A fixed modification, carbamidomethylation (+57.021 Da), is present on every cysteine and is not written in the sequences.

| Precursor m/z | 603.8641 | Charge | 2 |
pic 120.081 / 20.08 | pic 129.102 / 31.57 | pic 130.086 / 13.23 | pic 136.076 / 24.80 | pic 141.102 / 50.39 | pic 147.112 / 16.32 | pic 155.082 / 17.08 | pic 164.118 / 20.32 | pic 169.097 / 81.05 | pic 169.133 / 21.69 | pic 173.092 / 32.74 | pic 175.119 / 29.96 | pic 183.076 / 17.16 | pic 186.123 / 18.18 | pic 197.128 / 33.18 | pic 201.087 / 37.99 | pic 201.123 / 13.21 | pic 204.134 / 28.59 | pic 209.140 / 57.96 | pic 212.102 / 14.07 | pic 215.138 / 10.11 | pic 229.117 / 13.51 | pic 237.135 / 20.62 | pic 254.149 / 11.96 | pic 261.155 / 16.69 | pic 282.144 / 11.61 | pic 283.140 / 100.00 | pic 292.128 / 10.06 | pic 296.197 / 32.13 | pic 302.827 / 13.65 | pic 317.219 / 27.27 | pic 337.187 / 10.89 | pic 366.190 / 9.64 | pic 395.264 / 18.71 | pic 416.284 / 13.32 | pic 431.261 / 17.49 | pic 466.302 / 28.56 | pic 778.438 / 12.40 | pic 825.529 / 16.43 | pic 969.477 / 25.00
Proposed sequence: (+26)-AANVPVVVAVNK
Probability correct: 85%
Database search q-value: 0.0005; Organism: Proteus mirabilis; Precursor neutral mass: 1205.714 Da
Identified fragments: 129.102 = y1-H2O, 130.086 = y1-NH3, 141.102 = a2, 147.112 = y1, 169.097 = b2, 261.155 = y2, 283.140 = b3, 296.197 = VPV internal, 395.264 = VPVV internal, 431.261 = y4, 466.302 = PVVVA internal

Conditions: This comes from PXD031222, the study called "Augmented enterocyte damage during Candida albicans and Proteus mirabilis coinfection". The study covers Candida albicans and Proteus mirabilis HI4320. Experimental condition: strain: HI4320; medium: KBM cell culture medium; treatment: none (unconditioned medium); time: 5 h. Protease for the digest: trypsin. Instrument of acquisition: Q Exactive HF.